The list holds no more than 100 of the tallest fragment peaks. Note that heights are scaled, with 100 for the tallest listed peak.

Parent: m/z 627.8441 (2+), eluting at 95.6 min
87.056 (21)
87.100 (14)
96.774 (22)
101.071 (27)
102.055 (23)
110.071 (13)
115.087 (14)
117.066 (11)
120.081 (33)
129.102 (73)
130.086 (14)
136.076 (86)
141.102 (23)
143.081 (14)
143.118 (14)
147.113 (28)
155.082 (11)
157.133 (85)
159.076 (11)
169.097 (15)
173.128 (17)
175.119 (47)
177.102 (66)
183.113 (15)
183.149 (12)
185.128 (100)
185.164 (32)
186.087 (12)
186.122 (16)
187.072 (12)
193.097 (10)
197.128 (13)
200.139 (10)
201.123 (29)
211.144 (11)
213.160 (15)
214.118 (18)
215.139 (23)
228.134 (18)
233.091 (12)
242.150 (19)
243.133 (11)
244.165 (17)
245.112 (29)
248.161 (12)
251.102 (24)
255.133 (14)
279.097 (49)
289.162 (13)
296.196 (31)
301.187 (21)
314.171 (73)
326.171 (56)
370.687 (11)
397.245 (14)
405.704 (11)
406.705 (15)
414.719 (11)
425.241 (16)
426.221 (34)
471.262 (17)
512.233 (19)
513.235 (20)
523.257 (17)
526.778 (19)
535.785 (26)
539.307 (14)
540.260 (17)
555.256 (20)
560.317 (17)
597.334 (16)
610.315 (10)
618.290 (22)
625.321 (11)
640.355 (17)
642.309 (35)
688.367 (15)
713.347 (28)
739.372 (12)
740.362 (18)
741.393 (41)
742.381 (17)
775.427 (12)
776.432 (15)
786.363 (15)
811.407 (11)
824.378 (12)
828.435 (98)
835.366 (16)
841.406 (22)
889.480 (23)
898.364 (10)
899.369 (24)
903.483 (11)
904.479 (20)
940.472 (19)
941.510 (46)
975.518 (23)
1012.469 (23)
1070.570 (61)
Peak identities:
N immonium 87.056
E immonium 102.055
H immonium 110.071
a2+ 157.133
y1+ 175.119
b2+ 185.128
y2+ 289.162
b3+ 314.171
y7++ 414.719
y3+ 426.221
y8++ 471.262
y9-H2O++ 526.778
y9++ 535.785
y4+ 539.307
b6-H2O+ 597.334
y5+ 640.355
y6+ 741.393
y7-NH3+ 811.407
y7+ 828.435
y8+ 941.510
y9+ 1070.570
Ranked matches:
1. ALEISTTIHNR | 0.99
Mods: none
Molecular formula: C53H91N17O18
Theoretical neutral mass: 1253.6728 Da
Cleavages seen: 9 of 10
Measured neutral mass: 1253.674 Da
Peptide ends: one end was not made by the enzyme

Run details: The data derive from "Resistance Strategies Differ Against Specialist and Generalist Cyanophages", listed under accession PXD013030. The sample: organism: Synechococcus; treatment: cyanophage infection. Proteolysis: trypsin. Spectra were recorded on Q Exactive using HCD fragmentation.